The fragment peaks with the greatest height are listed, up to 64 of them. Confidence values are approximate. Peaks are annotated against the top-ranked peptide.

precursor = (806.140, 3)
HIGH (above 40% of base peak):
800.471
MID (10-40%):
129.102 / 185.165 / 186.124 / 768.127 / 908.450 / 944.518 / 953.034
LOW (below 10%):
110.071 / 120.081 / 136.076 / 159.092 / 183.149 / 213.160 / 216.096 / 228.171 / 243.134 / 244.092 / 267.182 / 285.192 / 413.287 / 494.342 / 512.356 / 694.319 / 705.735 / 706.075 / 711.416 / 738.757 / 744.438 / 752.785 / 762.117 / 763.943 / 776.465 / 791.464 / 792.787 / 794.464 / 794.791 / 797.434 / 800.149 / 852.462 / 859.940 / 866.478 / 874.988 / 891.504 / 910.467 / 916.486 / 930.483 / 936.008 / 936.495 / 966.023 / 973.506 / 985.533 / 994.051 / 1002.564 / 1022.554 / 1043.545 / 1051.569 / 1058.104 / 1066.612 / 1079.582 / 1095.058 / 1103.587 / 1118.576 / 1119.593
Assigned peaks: 800.471 p-NH3+++ | 185.165 internal LV-CO | 186.124 b2+ | 953.034 y18++ | 944.518 y18-NH3++ | 285.192 b3+ | 1002.564 y19++ | 994.051 y19-NH3++ | 744.438 y21+++ | 267.182 b3-H2O+ | 1066.612 y20++ | 711.416 y20+++ | 213.160 internal LV | 228.171 internal KV | 1058.104 y20-NH3++ | 512.356 b5+ | 120.081 imm F | 494.342 b5-H2O+ | 413.287 b4+ | 866.478 y16-NH3++ | 891.504 y8+ | 874.988 y16++
Candidates:
1. GKVKVGVNGFGRIGRLVTRAAFN | probable
Modified residues: none
Molecular formula: C108H182N36O27
Explained intensity: 55%
Organism: Homo sapiens
Order taken from the database: G1-K2, G6-V7, N8-R15, L16-N23

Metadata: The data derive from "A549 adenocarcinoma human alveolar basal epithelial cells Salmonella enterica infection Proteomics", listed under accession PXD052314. The study's record names Escherichia coli and Homo sapiens. Conditions of this sample: strain: A549; material: cells. Undigested sample; no protease applied. Spectra were acquired by HCD fragmentation; the instrument was Orbitrap Exploris 480.